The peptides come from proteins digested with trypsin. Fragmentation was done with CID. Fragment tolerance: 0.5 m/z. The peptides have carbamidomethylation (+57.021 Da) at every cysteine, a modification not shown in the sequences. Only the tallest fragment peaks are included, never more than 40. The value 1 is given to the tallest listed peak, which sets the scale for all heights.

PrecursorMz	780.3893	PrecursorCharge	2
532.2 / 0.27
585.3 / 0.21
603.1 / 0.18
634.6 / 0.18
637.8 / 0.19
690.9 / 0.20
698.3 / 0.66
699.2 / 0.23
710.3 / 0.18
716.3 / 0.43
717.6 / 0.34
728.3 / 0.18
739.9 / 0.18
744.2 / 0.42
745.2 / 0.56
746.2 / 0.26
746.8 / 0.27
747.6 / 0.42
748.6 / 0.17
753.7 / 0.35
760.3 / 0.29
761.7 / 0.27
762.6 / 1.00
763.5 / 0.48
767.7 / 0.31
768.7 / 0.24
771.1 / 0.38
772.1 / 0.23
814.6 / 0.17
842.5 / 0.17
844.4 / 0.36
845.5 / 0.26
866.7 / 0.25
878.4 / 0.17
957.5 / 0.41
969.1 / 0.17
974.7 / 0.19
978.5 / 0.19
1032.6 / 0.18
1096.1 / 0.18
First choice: [Acetyl]-ANIDM[Oxidation]AAVLADLER - high, 90%
Precursor mass error: -1.3 ppm | Intensity explained: 28% | Bond coverage: 4 of 13 | Order taken from the database: A1-M5, L9-A10, D11-R14
Fragment matches:
532.2 / 0.27 [y4]
585.3 / 0.21 [y5-H2O or b5-H2O]
603.1 / 0.18 [b5 or y5]
634.6 / 0.18 [?]
637.8 / 0.19 [?]
690.9 / 0.20 [?]
698.3 / 0.66 [?]
699.2 / 0.23 [?]
710.3 / 0.18 [?]
716.3 / 0.43 [y6]
717.6 / 0.34 [?]
728.3 / 0.18 [b7-NH3]
739.9 / 0.18 [?]
744.2 / 0.42 [?]
745.2 / 0.56 [b7]
746.2 / 0.26 [b7 isotope]
746.8 / 0.27 [?]
747.6 / 0.42 [?]
748.6 / 0.17 [?]
753.7 / 0.35 [?]
760.3 / 0.29 [?]
761.7 / 0.27 [?]
762.6 / 1.00 [?]
763.5 / 0.48 [?]
767.7 / 0.31 [?]
768.7 / 0.24 [?]
771.1 / 0.38 [precursor-H2O^2]
772.1 / 0.23 [?]
814.6 / 0.17 [?]
842.5 / 0.17 [?]
844.4 / 0.36 [b8]
845.5 / 0.26 [?]
866.7 / 0.25 [?]
878.4 / 0.17 [?]
957.5 / 0.41 [y9]
969.1 / 0.17 [?]
974.7 / 0.19 [?]
978.5 / 0.19 [?]
1032.6 / 0.18 [?]
1096.1 / 0.18 [?]